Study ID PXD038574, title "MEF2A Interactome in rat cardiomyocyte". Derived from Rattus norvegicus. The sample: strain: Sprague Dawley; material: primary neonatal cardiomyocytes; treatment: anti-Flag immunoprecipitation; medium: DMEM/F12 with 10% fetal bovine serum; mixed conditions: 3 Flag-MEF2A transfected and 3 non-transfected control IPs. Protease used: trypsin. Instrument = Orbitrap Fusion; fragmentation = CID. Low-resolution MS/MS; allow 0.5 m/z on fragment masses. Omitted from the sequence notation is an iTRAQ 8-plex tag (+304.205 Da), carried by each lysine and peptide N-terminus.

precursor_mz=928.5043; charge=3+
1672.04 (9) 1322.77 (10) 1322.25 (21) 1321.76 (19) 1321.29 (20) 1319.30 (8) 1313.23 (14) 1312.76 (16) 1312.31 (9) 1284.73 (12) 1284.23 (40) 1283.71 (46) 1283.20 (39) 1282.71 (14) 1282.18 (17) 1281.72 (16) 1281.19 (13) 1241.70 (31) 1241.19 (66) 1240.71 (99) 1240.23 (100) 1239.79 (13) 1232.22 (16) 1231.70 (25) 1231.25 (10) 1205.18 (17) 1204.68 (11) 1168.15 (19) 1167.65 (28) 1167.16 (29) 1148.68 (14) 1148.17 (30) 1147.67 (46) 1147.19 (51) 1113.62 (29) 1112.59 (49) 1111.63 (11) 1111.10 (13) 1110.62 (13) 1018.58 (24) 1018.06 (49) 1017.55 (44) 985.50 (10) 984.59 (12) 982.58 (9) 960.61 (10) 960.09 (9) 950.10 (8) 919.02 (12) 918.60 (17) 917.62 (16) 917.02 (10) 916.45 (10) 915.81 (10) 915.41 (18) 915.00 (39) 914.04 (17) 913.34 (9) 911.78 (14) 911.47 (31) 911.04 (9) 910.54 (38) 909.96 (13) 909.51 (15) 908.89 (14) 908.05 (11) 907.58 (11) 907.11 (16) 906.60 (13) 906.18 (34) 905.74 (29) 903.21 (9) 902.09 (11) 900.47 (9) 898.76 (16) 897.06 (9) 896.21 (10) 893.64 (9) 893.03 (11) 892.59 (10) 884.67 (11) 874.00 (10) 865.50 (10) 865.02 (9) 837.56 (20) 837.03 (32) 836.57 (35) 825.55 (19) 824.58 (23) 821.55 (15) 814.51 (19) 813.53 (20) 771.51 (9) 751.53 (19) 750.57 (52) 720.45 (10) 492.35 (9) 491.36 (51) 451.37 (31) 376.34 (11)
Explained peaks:
ion	m/z
y1	451.37
y3	750.57
y4	865.50
y8	1672.04
y8^2	836.57
y9^2	900.47
y13^2	1147.19
y14^2	1204.68
b1	376.34
b2	491.36
b4	720.45
b5	821.55
b6	984.59
b7	1112.59
b11^2	960.09
b12^2	1017.55
b13^2	1110.62
b14^2	1167.16
b2 isotope	492.35
y3 isotope	751.53
b6 isotope	985.50
b7 isotope	1113.62
Assignment: ADTQTYQPYNKDWIK
Match confidence: 0.99
Other candidates: -
PTMs: only the fixed ones
Molecular formula: C106[13C]21H195N30[15N]3O36
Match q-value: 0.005
From protein: Enhancer of rudimentary homolog (Erh, A0A8I6GLN9)
Neutral mass: 2782.491 Da
Order taken from the database: T3-Q4, P8-K11